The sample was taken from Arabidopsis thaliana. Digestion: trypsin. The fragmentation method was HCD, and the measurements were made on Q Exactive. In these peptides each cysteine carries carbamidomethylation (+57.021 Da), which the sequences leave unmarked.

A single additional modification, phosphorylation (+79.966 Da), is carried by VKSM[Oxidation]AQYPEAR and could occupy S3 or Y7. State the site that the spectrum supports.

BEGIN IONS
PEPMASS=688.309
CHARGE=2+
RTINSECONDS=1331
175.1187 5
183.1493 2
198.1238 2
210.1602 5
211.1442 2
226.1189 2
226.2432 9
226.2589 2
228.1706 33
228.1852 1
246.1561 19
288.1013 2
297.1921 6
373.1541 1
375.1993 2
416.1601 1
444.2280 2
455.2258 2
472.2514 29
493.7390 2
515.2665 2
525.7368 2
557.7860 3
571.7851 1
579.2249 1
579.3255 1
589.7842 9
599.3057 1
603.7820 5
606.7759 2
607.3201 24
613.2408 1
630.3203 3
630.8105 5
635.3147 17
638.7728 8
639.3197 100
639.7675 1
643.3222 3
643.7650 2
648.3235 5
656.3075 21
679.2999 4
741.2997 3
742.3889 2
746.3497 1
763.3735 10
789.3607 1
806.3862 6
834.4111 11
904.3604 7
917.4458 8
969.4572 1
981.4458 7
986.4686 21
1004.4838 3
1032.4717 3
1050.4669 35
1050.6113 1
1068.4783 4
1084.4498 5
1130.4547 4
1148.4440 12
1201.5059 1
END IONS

The modification sits at S3, so the peptide is VKS[Phospho]M[Oxidation]AQYPEAR. y5 at 635.3147, y6 at 763.3735 and y7 at 834.4111 can be explained by S3 but not by Y7.

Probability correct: 99%
Annotated peaks: 175.1187 (y1), 210.1602 (b2-H2O), 211.1442 (b2-NH3), 228.1706 (b2), 246.1561 (y2), 297.1921 (b3-H3PO4), 375.1993 (y3), 444.2280 (b4-H3PO4), 455.2258 (y4-NH3), 472.2514 (y4), 515.2665 (b5-H3PO4), 525.7368 (y9-H3PO4++), 589.7842 (y10-H3PO4++), 606.7759 (y10-CH4SO++), 613.2408 (b5), 635.3147 (y5), 638.7728 (y10++), 639.3197 (precursor-H3PO4++), 643.3222 (b6-H3PO4), 656.3075 (precursor-CH4SO++), 679.2999 (precursor-H2O++), 741.2997 (b6), 746.3497 (y6-NH3), 763.3735 (y6), 806.3862 (b7-H3PO4), 834.4111 (y7), 904.3604 (b7), 917.4458 (y8-CH4SO), 981.4458 (y8), 1050.4669 (y9-H3PO4), 1084.4498 (y9-CH4SO), 1130.4547 (b9), 1148.4440 (y9), 1201.5059 (b10)